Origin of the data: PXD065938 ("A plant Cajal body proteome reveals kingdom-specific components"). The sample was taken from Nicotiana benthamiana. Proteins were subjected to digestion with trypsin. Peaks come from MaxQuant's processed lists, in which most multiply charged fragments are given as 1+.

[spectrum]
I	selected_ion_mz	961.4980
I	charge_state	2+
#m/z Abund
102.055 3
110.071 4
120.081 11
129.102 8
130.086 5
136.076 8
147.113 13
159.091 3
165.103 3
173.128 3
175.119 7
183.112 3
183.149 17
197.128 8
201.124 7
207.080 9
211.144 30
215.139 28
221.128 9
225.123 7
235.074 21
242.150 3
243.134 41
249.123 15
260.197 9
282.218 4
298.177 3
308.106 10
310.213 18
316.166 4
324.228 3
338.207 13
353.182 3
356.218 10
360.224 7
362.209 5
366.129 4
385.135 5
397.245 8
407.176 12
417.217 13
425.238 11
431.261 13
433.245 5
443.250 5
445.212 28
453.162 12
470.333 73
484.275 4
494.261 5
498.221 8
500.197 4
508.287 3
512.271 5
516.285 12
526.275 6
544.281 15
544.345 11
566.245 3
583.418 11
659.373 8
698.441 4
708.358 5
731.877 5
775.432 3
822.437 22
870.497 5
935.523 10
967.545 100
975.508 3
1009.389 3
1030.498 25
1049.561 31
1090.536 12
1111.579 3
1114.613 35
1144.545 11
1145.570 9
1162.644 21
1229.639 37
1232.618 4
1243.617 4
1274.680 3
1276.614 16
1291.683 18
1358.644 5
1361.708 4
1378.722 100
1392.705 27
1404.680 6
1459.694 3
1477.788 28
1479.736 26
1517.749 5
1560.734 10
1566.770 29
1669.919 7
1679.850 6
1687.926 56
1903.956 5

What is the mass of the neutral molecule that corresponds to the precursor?
Taking the proton mass 1.00728 off the m/z and then multiplying by 2 gives 1920.981 Da.

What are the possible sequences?
M(+15.99)SPLVSELNLYDIANVK
Confidence in the match: very high

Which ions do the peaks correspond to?
147.113 is y1 | 360.224 is y3 | 431.261 is y4 | 544.345 is y5 | 659.373 is y6 | 822.437 is y7 | 935.523 is y8 | 1049.561 is y9 | 1162.644 is y10 | 1291.683 is y11 | 1378.722 is y12 | 1477.788 is y13 | 1687.926 is y15 | 235.074 is b2 | 445.212 is b4 | 544.281 is b5 | 129.102 is y1-H2O | 130.086 is y1-NH3 | 516.285 is y9-H2O++ | 1669.919 is y15-H2O | 526.275 is b5-H2O | 207.080 is a2 | 417.217 is a4 | 298.177 is internal-SPL | 310.213 is internal-PLV | 397.245 is internal-SPLV | 102.055 is immonium E | 136.076 is immonium Y

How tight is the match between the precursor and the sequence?
m/z calculated: 961.5006. Resulting error: -2.7 ppm.

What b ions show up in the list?
b2, b4 and b5.

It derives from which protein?
malate dehydrogenase (LOC104227965, A0A1U7WVE0, Nicotiana sylvestris), residues 144 to 160 (not unique: other genes encoding it, 1).